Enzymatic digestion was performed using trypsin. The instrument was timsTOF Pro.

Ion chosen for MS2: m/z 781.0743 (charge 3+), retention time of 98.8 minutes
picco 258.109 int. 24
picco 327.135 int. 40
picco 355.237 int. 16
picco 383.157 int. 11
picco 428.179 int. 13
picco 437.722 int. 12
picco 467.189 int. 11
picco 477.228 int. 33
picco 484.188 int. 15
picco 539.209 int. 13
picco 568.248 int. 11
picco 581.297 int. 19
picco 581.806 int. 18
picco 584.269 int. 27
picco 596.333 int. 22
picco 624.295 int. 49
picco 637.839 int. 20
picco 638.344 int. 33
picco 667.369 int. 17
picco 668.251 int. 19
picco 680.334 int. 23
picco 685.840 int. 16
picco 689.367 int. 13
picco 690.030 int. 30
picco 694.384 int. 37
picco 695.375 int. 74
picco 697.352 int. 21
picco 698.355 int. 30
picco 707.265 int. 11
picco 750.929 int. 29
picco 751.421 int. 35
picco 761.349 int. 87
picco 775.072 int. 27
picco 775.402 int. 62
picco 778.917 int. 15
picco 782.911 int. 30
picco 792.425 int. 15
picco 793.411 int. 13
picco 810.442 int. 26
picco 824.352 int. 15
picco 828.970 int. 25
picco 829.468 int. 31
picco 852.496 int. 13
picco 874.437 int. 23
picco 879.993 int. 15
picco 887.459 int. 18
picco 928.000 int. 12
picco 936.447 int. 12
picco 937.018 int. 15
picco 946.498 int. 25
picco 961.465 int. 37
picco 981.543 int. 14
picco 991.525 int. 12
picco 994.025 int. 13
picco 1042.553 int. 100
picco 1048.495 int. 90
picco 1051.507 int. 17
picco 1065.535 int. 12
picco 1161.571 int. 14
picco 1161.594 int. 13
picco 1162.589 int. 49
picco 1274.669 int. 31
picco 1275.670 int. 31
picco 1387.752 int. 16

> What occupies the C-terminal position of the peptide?
Residue: arginine (R).

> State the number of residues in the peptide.
Its length is 20 residues.

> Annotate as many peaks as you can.
258.109: b2; 428.179: internal-PDNT; 437.722: y6^2+; 477.228: y3; 581.297: y9^2+; 584.269: internal-PDNTGV; 624.295: y4; 637.839: y10^2+; 668.251: b6-NH3; 694.384: y11^2+; 695.375: y18^3+; 750.929: y12^2+; 761.349: y5; 775.072: p-H2O^3+; 775.402: p-NH3^3+; 824.352: b8-NH3; 828.970: y14^2+; 829.468: y14^2+ 13C; 874.437: y6; 928.000: y16-NH3^2+; 936.447: b9-H2O; 961.465: y7; 994.025: y17^2+; 1042.553: y18^2+; 1048.495: y8; 1161.594: y9; 1274.669: y10; 1275.670: y10 13C; 1387.752: y11

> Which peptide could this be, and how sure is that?
QEPDNTGVLLLLSSIHFQC(pam)R
Confidence in the match: 0.99